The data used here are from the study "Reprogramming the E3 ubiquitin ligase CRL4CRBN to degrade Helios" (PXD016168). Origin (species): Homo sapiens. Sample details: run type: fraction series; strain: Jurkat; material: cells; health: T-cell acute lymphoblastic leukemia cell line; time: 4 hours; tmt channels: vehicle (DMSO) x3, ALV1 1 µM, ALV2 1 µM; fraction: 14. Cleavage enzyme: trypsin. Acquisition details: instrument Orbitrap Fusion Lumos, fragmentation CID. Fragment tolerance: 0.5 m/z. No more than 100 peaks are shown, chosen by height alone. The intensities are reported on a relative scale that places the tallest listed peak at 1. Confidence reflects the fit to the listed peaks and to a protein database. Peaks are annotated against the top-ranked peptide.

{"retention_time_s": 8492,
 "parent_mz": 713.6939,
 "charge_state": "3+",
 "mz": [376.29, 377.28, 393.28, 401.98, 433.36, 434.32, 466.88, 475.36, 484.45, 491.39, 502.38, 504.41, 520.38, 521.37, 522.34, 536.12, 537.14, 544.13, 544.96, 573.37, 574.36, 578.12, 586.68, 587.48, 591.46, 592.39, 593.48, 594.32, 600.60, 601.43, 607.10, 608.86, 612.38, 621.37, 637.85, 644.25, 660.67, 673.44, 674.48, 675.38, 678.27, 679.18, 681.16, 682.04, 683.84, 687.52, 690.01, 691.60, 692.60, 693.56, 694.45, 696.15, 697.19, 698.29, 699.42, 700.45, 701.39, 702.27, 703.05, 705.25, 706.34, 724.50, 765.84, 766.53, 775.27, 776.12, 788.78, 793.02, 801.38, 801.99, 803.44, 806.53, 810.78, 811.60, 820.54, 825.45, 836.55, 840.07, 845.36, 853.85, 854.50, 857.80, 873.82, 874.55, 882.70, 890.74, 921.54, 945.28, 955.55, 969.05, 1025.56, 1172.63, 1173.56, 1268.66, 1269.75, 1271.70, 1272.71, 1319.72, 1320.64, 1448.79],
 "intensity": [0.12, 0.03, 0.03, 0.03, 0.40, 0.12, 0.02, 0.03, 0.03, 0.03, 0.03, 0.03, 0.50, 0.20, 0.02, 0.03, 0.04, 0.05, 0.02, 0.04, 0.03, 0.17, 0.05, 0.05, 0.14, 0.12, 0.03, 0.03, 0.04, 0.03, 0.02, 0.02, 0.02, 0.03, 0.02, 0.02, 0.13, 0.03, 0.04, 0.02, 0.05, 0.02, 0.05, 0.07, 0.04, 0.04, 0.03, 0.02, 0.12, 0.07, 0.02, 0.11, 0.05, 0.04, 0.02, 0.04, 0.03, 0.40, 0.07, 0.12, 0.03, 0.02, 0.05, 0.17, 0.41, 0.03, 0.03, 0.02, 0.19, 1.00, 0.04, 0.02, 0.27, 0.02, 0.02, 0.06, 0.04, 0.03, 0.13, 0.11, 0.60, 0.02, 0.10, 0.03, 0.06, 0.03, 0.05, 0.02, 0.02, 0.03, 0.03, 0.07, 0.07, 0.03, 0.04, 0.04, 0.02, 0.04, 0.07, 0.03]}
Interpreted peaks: 376.29 [y1] | 433.36 [y2] | 520.38 [y3] | 591.46 [y4] | 692.60 [y5] | 820.54 [y6] | 484.45 [y7^2] | 621.37 [b3] | 1025.56 [b7] | 1172.63 [b8] | 1319.72 [b9] | 660.67 [b9^2] | 775.27 [b11^2] | 810.78 [b12^2] | 853.85 [b13^2] | 502.38 [y3-H2O] | 573.37 [y4-H2O] | 674.48 [y5-H2O] | 578.12 [b8-H2O^2] | 801.38 [b12-H2O^2] | 845.36 [b13-H2O^2 or b13-NH3^2] | 377.28 [y1 13C] | 434.32 [y2 13C] | 521.37 [y3 13C] | 693.56 [y5 13C]
Interpretation: [+229.1629]-DFETSDTFFQTASGK[+229.1629] (almost certain)
Mods: a TMT 6/10/11-plex tag on the N-terminus and a TMT 6/10/11-plex tag on K15
Monoisotopic mass: 2138.0574 Da
Precursor error: +1.2 ppm
Intensity explained: 41%
From protein: Breast cancer type 2 susceptibility protein (BRCA2, P51587)
Protein's organism: Homo sapiens
Order taken from the database: D1-E3, T4-T7